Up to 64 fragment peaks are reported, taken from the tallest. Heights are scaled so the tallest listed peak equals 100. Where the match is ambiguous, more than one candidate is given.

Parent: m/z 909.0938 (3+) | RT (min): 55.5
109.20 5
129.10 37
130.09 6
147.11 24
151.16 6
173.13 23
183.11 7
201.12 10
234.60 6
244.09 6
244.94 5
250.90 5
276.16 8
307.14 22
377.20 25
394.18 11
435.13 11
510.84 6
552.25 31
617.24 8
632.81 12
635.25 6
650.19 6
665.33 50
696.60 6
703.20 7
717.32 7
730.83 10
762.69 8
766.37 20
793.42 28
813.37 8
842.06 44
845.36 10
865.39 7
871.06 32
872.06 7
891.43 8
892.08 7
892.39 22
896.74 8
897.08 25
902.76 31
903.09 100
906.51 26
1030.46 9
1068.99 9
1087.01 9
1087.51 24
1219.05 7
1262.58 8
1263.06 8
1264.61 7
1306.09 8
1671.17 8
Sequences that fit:
#1 LSSGNEENKKEEDNDEIKIGTSC(+57.02)K selected as M+1 (0.90)
Formula: C109H182N32O47S
Monoisotopic mass: 2723.2556 Da
Explained intensity: 66%
Cleavages seen: 14 of 23
Protein match: Cysteine and histidine-rich domain-containing protein 1 (CHORDC1, Q9UHD1)
Precursor neutral mass: 2724.260 Da (M+1 peak)
Matched peaks:
129.10 y1-H2O
130.09 y1-NH3
147.11 y1
173.13 a2
183.11 b2-H2O
201.12 b2
244.09 internal-NE
307.14 y2
394.18 y3
552.25 y5
632.81 y11++
665.33 y6
717.32 b7
730.83 b13++
793.42 y7
845.36 b15++
871.06 y23+++
902.76 precursor-H2O+++
903.09 precursor-NH3+++
906.51 y8
1030.46 b18++
1068.99 y18++
1087.01 b19++
1087.51 b19++ 13C
1219.05 y21++
1262.58 y22++
1264.61 y11
1306.09 y23++

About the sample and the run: Sample source (organism): Homo sapiens. Recorded for this sample: strain: primary erythroid progenitor (CFU-E) cells; material: whole cell lysate; clinical group: healthy donor; treatment: unstimulated, growth factor deprived; method: label-free LC-MS/MS, Q Exactive. The protease used was trypsin. Fragmented using HCD.